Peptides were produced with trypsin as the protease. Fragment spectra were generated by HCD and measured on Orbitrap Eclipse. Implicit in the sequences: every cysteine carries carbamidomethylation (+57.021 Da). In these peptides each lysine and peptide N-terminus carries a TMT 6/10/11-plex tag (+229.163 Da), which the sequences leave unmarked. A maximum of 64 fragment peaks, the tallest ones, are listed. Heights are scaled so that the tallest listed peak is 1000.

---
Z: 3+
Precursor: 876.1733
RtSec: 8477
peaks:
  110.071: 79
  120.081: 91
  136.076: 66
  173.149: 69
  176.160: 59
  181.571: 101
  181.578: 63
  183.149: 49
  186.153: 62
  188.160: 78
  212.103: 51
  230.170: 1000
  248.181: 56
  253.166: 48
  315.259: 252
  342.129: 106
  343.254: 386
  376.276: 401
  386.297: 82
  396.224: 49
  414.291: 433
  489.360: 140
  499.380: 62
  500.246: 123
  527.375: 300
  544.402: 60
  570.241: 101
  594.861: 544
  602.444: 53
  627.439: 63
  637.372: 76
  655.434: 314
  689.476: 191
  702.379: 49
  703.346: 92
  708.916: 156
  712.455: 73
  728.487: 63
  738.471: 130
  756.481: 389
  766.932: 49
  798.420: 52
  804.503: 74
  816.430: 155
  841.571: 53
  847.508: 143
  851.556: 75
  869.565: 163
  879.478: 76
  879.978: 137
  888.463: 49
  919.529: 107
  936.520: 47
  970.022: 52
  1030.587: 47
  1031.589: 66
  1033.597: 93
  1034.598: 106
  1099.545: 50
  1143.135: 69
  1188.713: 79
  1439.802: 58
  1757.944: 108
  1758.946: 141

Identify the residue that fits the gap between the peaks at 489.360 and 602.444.
The gap equals 113.084 and corresponds to leucine or isoleucine (L/I), which has a residue mass of 113.084.

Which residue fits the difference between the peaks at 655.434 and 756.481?
Between the peaks lies a gap of 101.047, matching threonine (T), for which the residue mass is 101.048.

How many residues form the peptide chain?
Peptide length = 19 residues.

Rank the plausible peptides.
LALQTIPEDLDLRDDSLLK (high, 99%)

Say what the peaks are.
230.170 → whole tag
594.861 → y8(2+)
414.291 → b2
376.276 → y1
756.481 → b5
343.254 → b1
655.434 → b4
527.375 → b3
315.259 → a1
689.476 → y4
869.565 → b6
708.916 → y10(2+)
1758.946 → y13+i
489.360 → y2
879.978 → y13(2+)+i
738.471 → b5-H2O
500.246 → internal DLRD
1757.944 → y13
919.529 → y6
342.129 → internal PED
570.241 → internal PEDLD
386.297 → a2
1188.713 → y8
879.478 → y13(2+)
851.556 → b6-H2O
804.503 → y5
728.487 → a5
627.439 → a4
499.380 → a3
602.444 → y3
841.571 → a6

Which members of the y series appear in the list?
y1, y2, y3, y4, y5, y6, y8, y10 and y13.

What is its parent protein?
Poly(A) polymerase alpha (Papola, Q61183), residues 173 to 191; number of other genes with the same peptide: 1.